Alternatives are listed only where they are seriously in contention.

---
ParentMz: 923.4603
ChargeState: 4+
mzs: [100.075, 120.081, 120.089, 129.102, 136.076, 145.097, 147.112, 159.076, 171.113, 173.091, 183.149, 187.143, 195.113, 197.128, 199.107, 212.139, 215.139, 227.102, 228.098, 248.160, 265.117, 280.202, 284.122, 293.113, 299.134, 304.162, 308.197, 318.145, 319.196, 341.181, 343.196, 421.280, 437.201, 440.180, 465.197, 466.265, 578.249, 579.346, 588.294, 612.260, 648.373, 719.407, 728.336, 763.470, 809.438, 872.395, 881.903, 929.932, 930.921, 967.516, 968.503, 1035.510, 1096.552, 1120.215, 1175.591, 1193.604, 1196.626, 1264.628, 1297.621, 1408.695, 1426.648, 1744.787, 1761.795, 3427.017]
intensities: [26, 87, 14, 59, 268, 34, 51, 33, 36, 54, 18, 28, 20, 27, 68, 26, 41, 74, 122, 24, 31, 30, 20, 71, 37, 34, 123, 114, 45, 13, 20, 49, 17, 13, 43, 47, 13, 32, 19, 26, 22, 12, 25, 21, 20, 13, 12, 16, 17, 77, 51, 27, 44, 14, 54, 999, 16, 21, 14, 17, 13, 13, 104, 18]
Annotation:
1193.604,y11
136.076,Y immonium
308.197,int. PPI
318.145,b3-H2O
1761.795,b15
120.081,F immonium
967.516,y9
227.102,int. PE
293.113,int. YE
199.107,int. PE-CO
129.102,y1-H2O
1175.591,y11-H2O
173.091,b2
147.112,y1
421.280,int. PPIL
466.265,y4
319.196,y3
1096.552,y10
465.197,b4
215.139,int. LT
145.097,a2
159.076,int. TG
579.346,y5
265.117,int. TY
187.143,int. LT-CO
197.128,int. LT-H2O
612.260,b5
248.160,y2
1264.628,y12
284.122,int. PEG
343.196,int. KVD
195.113,int. PP
809.438,y7
588.294,y11-H2O^2
437.201,a4
1408.695,y14
929.932,b16^2
440.180,int. YEF
872.395,b15-H2O^2
1744.787,b15-NH3
ID: ATYEFFNNEGFVKVDPPILTGSAPEGTTELFATK, probable, 90%
PTMs: none
Monoisotopic mass: 3689.8141 Da
Precursor mass error: -0.5 ppm
Bonds covered: 16 of 33
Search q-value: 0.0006
Protein: Asparagine--tRNA ligase (asnS, P39772)
Location: 139-172
Organism: Bacillus subtilis
Precursor neutral mass: 3689.812 Da
Order taken from the database: A1-T2, Y3-E4, F6-D15, P17-T20, G21-S22, G26-T27, T28-E29

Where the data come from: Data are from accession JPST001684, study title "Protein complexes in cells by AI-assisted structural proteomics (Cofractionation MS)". Sample from Bacillus subtilis subsp. subtilis str. 168. Recorded for this sample: strain: 168. The protein sample was treated with trypsin for digestion. Instrument: Q Exactive.